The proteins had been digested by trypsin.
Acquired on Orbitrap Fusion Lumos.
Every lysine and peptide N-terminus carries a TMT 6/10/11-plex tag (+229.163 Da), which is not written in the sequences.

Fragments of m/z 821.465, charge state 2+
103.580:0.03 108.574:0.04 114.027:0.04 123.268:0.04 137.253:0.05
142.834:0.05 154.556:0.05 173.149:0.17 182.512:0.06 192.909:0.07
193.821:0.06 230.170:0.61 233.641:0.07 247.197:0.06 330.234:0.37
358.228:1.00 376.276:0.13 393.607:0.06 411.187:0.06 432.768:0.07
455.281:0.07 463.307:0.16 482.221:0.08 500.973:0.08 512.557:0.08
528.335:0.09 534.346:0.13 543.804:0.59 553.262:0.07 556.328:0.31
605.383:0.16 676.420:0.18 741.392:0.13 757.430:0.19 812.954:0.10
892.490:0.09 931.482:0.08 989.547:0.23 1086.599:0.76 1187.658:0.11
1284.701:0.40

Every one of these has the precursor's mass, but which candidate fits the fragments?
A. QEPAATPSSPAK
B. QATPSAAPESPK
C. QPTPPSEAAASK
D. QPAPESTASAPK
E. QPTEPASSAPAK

C fits best. Match counts for b and y ions: 3 for A, 3 for B, 14 for C, 5 for D and 8 for E.

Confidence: very strong
Fragment ions: 376.276: y1; 463.307: y2; 534.346: y3; 605.383: y4; 676.420: y5; 892.490: y7; 989.547: y8; 1086.599: y9; 543.804: y9^2; 1187.658: y10; 1284.701: y11; 358.228: b1; 455.281: b2; 556.328: b3; 330.234: a1; 528.335: a3; 812.954: prec-NH3^2; 411.187: internal-PPSE; 482.221: internal-PPSEA; 553.262: internal-PPSEAA; 230.170: intact tag